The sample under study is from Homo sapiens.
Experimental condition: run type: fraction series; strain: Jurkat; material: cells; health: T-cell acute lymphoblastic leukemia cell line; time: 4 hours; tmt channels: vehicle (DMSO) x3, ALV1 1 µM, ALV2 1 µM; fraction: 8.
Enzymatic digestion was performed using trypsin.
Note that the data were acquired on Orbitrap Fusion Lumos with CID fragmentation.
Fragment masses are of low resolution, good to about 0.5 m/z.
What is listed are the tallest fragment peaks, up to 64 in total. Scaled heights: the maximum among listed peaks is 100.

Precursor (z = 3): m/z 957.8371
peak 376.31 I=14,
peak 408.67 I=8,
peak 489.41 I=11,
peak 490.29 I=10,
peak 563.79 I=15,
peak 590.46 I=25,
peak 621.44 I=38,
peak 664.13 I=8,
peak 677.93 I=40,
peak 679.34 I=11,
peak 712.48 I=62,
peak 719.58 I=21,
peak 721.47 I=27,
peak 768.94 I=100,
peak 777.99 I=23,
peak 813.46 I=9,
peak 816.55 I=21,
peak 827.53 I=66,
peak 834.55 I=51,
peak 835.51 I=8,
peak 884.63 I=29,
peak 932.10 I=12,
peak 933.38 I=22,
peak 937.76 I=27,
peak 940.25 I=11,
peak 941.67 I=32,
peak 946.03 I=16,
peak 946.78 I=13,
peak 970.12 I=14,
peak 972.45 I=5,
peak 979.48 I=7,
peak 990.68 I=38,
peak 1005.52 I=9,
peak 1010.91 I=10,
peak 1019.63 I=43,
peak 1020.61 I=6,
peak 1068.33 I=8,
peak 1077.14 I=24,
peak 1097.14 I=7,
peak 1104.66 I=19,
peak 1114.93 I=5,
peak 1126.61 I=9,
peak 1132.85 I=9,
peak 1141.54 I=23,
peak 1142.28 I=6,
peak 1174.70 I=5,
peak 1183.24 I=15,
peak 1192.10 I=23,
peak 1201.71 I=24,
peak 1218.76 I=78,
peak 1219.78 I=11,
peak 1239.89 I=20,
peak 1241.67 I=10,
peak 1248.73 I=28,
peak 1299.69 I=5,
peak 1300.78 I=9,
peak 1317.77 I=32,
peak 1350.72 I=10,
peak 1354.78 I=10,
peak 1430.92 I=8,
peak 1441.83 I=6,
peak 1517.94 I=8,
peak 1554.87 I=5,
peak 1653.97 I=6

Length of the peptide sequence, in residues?
21 residues in total.

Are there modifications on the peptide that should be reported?
Yes: a TMT 6/10/11-plex tag on the N-terminus and a TMT 6/10/11-plex tag on K21.

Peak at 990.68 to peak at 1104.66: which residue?
The match is asparagine (N): gap 113.98, residue mass 114.04.

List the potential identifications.
[TMT6plex]-SQYAHYFDLSLVNNGVDETLK[TMT6plex] [0.99]

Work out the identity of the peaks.
y1 376.31, y2 489.41, y3 590.46, y4 719.58, y5 834.55, y7 990.68, y8 1104.66, y9 1218.76, y10 1317.77, y11 1430.92, y12 1517.94, y17++ 1097.14, b4 679.34, b6 979.48, b7 1126.61, b7++ 563.79, b8 1241.67, b8++ 621.44, b9 1354.78, b9++ 677.93, b10 1441.83, b10++ 721.47, b11 1554.87, b11++ 777.99, b12 1653.97, b12++ 827.53, b13++ 884.63, b14++ 941.67, b15++ 970.12, b16++ 1019.63, b17++ 1077.14, b18++ 1141.54, b19++ 1192.10, b20++ 1248.73, y9-NH3 1201.71, y10-H2O 1299.69, y10-NH3 1300.78, b10-H2O++ 712.48, b11-H2O++ 768.94, b17-H2O++ 1068.33, b19-H2O++ 1183.24, b20-H2O++ 1239.89, y18++ or b18-H2O++ 1132.85, y5 iso1 835.51, y9 iso1 1219.78

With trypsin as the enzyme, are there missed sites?
Zero missed sites.